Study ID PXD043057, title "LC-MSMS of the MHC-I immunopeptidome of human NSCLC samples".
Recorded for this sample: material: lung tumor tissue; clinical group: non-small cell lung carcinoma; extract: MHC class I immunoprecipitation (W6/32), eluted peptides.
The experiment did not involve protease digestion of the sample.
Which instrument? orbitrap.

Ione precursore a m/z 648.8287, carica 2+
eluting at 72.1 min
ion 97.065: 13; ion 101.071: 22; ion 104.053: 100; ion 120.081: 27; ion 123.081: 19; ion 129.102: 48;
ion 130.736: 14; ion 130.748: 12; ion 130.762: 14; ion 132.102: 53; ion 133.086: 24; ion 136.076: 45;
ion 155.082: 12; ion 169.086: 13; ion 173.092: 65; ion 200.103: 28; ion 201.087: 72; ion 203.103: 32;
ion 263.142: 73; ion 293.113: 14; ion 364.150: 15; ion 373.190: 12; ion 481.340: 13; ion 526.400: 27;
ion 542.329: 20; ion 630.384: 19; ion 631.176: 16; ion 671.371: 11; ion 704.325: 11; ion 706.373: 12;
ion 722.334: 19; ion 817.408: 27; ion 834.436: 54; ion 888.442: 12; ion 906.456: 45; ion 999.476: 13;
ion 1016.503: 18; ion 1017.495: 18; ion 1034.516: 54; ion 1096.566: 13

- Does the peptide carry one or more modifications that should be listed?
  No, nothing to report.

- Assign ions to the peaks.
  132.10 y1, 263.14 y2, 1096.57 y9, 201.09 b2, 364.15 b3, 722.33 b6, 906.46 b8, 1034.52 b9, 373.19 y3-H2O, 704.33 b6-H2O, 817.41 b7-H2O, 888.44 b8-H2O, 1016.50 b9-H2O, 1017.50 b9-NH3, 173.09 a2, 200.10 internal AQ, 293.11 internal EY, 101.07 imm(Q), 104.05 imm(M), 136.08 imm(Y)

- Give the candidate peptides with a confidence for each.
  AEYEKTIAQMI, firm

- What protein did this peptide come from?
  Transforming acidic coiled-coil-containing protein 1 (TACC1, O75410), residues 643 to 653 (shared; other genes: 1).

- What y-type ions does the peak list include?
  y1, y2 and y9.

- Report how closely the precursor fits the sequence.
  A theoretical m/z of 648.8288 puts the error at -0.2 ppm.

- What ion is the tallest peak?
  The ion imm(M) gives the peak at m/z 104.053; it corresponds to the immonium ion of methionine.